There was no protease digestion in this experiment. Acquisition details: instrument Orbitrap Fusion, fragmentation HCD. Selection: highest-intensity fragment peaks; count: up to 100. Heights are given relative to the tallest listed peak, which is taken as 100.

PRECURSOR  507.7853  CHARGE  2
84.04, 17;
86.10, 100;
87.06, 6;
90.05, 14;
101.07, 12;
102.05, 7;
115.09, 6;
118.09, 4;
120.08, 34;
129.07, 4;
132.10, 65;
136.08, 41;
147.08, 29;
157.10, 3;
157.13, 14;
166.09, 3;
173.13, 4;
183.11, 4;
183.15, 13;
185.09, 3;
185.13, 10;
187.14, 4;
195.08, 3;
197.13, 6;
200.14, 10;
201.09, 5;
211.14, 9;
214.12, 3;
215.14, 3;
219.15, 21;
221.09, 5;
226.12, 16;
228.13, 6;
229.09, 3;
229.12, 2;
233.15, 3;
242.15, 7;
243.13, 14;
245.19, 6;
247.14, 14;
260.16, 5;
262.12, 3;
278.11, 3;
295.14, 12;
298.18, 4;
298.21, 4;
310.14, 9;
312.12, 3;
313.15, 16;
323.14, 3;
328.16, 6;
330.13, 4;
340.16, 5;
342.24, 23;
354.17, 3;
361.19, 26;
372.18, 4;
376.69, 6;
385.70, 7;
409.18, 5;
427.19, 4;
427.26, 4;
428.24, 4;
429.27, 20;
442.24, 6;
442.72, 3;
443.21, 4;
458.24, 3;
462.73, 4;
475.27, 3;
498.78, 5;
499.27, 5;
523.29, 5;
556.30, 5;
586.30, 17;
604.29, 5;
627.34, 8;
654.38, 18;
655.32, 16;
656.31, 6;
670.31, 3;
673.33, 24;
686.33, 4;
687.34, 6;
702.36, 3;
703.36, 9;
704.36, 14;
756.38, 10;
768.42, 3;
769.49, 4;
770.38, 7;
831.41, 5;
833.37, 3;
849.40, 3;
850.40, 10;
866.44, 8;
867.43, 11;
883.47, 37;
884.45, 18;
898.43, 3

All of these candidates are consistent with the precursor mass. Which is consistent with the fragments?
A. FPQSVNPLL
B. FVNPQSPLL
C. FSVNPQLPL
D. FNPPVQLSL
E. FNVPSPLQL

FVNPQSPLL, candidate B.

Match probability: 99%
Identified fragments:
84.04 imm. Q-NH3
86.10 imm. L/I
87.06 imm. N
101.07 imm. Q
120.08 imm. F
132.10 y1
157.10 int. SP-CO
183.15 int. PL-CO
185.09 int. SP
211.14 int. PL
214.12 int. VN
219.15 a2
226.12 int. PQ
245.19 y2
247.14 b2
295.14 int. PQS-H2O
298.18 int. SPL
313.15 int. PQS
340.16 int. NPQ
342.24 y3
361.19 b3
427.19 int. NPQS
429.27 y4
458.24 b4
498.78 p-H2O^2
499.27 p-NH3^2
523.29 int. PQSPL
586.30 b5
654.38 y6
655.32 b6-H2O
673.33 b6
768.42 y7
770.38 b7
866.44 b8-NH3
883.47 b8
Probably mixed in: ALLEEAEQL (2+), giving b2 185.13, y2 260.16, b3 298.21, b4 427.26, b5 556.30, b6 627.34, b7 756.38, y7 831.41